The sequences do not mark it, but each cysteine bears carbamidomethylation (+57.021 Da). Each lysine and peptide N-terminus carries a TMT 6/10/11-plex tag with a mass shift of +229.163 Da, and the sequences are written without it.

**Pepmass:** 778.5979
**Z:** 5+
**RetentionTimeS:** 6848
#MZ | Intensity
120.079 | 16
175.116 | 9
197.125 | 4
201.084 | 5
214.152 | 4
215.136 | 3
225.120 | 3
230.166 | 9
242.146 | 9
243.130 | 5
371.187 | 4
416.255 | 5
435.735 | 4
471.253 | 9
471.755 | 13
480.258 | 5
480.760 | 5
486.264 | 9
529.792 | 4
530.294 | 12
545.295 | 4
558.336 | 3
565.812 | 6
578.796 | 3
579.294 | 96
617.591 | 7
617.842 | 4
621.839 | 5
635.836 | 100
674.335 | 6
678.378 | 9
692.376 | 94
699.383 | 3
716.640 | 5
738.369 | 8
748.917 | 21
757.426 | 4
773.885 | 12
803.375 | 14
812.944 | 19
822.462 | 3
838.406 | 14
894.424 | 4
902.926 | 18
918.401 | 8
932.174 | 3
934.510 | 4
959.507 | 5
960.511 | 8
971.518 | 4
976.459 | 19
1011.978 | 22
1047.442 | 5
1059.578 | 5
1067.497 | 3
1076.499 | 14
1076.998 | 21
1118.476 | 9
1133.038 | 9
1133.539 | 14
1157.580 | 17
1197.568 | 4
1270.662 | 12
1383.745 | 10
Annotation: 120.08 is Imm-F, 175.12 is y1, 201.08 is internal EA, 214.15 is internal IQ-CO, 215.14 is internal LE-CO, 225.12 is internal LE-H2O, 230.17 is intact tag, 242.15 is internal IQ, 243.13 is internal LE, 371.19 is internal QLE, 416.26 is y3, 486.26 is b6 2+, 545.30 is y4, 558.34 is internal EAK, 579.29 is b8 2+, 635.84 is b9 2+, 674.34 is y5, 692.38 is b10 2+, 738.37 is y10 2+, 748.92 is b11 2+, 773.89 is y11 2+, 803.38 is y6, 812.94 is b12 2+, 838.41 is y12 2+, 902.93 is y13 2+, 918.40 is y7, 960.51 is b15-H2O 2+, 971.52 is b6, 976.46 is y14 2+, 1011.98 is y15 2+, 1047.44 is y8, 1067.50 is y16-H2O 2+, 1076.50 is y16 2+, 1077.00 is y16 2+ iso1, 1118.48 is y9, 1133.04 is y17 2+, 1133.54 is y17 2+ iso1, 1157.58 is b8, 1270.66 is b9, 1383.75 is b10
Candidates:
  LRDLEDADLLIQLEAFEEAKAEDEEELQR - 99%
Precursor error: -13.2 ppm
Matched intensity: 84%
Cleavages seen: 21 of 28
Neutral mass: 3887.953 Da
Order not fixed by the main ion series: L1-D6, A7-D8, L27-Q28

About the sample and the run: The sample material stems from Mus musculus. Recorded for this sample: run type: fraction series; material: striatum; mixed conditions: vehicle + L-dopa and sitagliptin + L-dopa; fraction: fraction 09. The proteins were cleaved with trypsin. Instrument and fragmentation method: Orbitrap Exploris 240, HCD.